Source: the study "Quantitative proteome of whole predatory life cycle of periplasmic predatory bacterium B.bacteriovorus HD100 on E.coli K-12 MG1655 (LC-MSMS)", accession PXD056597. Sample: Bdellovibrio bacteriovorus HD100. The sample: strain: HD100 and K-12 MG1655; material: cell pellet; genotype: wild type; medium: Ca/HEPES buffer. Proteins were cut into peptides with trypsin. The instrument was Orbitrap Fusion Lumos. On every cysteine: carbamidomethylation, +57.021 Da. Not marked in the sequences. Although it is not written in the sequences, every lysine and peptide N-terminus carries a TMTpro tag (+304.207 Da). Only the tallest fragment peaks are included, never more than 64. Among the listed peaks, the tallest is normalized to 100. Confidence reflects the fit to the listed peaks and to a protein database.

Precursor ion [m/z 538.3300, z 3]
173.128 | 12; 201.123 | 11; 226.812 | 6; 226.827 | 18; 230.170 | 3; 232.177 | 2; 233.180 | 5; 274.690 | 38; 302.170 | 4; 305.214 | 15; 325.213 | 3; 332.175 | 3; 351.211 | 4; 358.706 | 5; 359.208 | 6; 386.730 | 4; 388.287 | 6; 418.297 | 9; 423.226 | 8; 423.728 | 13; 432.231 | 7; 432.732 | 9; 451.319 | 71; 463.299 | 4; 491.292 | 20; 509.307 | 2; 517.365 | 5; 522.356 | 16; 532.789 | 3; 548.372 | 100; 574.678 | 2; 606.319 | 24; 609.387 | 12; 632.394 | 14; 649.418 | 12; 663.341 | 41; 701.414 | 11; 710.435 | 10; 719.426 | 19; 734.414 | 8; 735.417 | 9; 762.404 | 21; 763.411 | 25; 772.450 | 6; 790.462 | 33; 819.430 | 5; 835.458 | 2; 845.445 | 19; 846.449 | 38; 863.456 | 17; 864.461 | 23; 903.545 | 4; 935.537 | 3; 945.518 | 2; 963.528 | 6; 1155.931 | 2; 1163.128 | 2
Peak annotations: [(302.17, "ITS internal"), (305.21, "tag ion"), (418.30, "b1"), (451.32, "y1"), (491.29, "y7 2+"), (517.37, "b2"), (522.36, "y2"), (609.39, "y3"), (632.39, "b3"), (701.41, "b4-H2O"), (710.44, "y4"), (719.43, "b4"), (772.45, "b5-H2O"), (790.46, "b5"), (903.55, "b6")]
Putative peptide: IVDSAITSAK, 99%
Theoretical neutral mass: 1611.9693 Da
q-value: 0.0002
Precursor neutral mass: 1611.968 Da
Order taken from the database: none